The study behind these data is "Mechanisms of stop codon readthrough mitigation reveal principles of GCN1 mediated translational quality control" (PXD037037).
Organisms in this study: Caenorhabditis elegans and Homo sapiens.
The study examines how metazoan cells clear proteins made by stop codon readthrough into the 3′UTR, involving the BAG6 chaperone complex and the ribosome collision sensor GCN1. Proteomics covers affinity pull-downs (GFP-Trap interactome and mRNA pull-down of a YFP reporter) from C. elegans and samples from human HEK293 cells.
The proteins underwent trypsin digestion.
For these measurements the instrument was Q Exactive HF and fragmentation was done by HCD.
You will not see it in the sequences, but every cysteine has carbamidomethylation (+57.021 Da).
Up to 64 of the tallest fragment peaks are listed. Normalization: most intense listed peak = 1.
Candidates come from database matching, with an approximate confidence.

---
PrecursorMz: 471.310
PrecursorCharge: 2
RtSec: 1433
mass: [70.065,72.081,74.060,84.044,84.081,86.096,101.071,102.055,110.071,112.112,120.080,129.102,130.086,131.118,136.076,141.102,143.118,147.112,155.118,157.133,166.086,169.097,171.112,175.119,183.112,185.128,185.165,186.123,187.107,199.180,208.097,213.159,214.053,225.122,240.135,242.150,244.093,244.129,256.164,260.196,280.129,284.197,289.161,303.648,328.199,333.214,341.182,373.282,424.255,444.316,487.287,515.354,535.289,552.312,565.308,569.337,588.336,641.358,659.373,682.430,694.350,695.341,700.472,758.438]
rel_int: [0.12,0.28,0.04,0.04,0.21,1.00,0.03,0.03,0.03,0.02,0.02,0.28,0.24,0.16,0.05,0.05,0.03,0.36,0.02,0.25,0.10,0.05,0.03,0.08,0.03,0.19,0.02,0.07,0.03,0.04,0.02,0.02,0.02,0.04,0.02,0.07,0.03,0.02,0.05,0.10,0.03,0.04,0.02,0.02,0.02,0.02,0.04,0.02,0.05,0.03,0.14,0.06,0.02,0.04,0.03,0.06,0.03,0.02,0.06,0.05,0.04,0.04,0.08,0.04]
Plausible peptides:
1. QIQKAIIK: 50%
2. QLAKQLIK: 45%
Measured neutral mass: 940.605 Da
Ion assignments (best match):
mz,ion
84.044,imm Q-NH3
84.081,imm K-NH3
86.096,imm L/I
101.071,a1
129.102,y1-H2O
130.086,y1-NH3
147.112,y1
157.133,internal AI-CO
185.128,internal AI
225.122,b2-NH3
242.150,b2
260.196,y2
328.199,internal QKA
373.282,y3
444.316,y4
552.312,b5-NH3
569.337,b5
682.430,b6
700.472,y6